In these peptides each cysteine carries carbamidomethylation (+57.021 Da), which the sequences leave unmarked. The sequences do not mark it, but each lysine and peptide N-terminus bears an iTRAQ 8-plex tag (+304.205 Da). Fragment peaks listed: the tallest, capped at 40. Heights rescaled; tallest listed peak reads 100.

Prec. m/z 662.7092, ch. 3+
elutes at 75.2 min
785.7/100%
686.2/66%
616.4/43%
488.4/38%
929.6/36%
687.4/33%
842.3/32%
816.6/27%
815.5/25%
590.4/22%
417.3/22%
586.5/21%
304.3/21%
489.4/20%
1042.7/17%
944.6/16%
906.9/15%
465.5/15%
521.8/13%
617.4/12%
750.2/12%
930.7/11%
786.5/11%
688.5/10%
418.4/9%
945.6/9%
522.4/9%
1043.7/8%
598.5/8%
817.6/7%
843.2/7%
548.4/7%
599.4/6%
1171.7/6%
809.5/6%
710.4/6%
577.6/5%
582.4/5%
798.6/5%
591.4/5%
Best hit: LATPELLEQAQALER, 0.99
Molecular formula: C80[13C]7H148N23[15N]O28
Calculated monoisotopic mass: 1985.1100 Da
Mass error: -2.1 ppm
Matched intensity: 79%
Bond coverage: 10 of 14
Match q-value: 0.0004
Source protein: eEF1A lysine and N-terminal methyltransferase (Mettl13, A0A8I5ZV13)
Observed mass: 1985.106 Da
Residues whose order the peaks leave open: L1-T3, P4-E5, Q9-A10
Ion assignments: 785.7 is b12++, 686.2 is b10++, 616.4 is y5, 488.4 is y4, 929.6 is b6, 842.3 is b13++, 816.6 is b5, 815.5 is y7, 590.4 is b3, 417.3 is y3, 304.3 is y2, 1042.7 is b7, 944.6 is y8, 906.9 is b14++, 465.5 is b6++, 521.8 is b7++, 617.4 is y5 isotope, 750.2 is b11++, 930.7 is b6 isotope, 945.6 is y8 isotope, 1043.7 is b7 isotope, 598.5 is y5-H2O, 817.6 is b5 isotope, 1171.7 is b8, 591.4 is b3 isotope

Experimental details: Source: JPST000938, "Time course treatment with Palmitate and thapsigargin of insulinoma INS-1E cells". The sample originates from Rattus rattus. Recorded for this sample: material: INS-1E insulinoma cells; strain: INS-1E. The sample was digested using trypsin. Fragment spectra were generated by CID and measured on LTQ Orbitrap Velos. Fragment tolerance: 0.5 m/z.